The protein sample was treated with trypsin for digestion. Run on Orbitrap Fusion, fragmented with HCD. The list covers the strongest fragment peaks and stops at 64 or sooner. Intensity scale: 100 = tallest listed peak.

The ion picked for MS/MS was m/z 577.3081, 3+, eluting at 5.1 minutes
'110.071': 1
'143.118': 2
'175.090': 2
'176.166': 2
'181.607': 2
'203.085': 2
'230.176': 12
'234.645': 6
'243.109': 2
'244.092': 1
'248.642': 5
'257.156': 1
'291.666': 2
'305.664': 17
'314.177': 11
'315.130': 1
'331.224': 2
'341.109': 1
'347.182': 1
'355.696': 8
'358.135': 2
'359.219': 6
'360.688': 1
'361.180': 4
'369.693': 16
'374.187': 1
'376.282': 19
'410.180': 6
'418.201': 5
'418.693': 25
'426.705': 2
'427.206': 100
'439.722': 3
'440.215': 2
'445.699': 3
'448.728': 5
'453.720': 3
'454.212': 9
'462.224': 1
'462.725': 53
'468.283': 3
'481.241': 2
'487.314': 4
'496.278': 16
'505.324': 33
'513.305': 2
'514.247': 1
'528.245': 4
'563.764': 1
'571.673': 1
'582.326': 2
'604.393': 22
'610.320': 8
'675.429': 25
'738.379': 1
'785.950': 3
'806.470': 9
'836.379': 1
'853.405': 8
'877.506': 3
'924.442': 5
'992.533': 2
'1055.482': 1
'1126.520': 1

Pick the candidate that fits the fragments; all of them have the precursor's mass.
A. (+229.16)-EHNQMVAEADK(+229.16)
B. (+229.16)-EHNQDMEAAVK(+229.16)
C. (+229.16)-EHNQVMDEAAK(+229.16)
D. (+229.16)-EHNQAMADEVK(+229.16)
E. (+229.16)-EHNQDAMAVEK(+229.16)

E

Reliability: 0.99
Peak annotations: 110.071 [imm. H], 175.090 [int(AM-CO)], 203.085 [int(AM)], 243.109 [int(NQ)], 244.092 [int(QD)], 248.642 [b2++], 305.664 [b3++], 315.130 [int(QDA)], 331.224 [a1], 358.135 [int(NQD)], 359.219 [b1], 360.688 [b4-H2O++], 361.180 [b4-NH3++], 369.693 [b4++], 376.282 [y1], 418.201 [b5-H2O++], 418.693 [b5-NH3++], 427.206 [b5++], 453.720 [b6-H2O++], 454.212 [b6-NH3++], 462.725 [b6++], 468.283 [a2], 487.314 [y2-H2O], 496.278 [b2], 505.324 [y2], 528.245 [b7++], 563.764 [b8++], 582.326 [a3], 604.393 [y3], 610.320 [b3], 675.429 [y4], 738.379 [b4], 806.470 [y5], 836.379 [b5-NH3], 853.405 [b5], 877.506 [y6], 924.442 [b6], 992.533 [y7], 1055.482 [b7], 1126.520 [b8]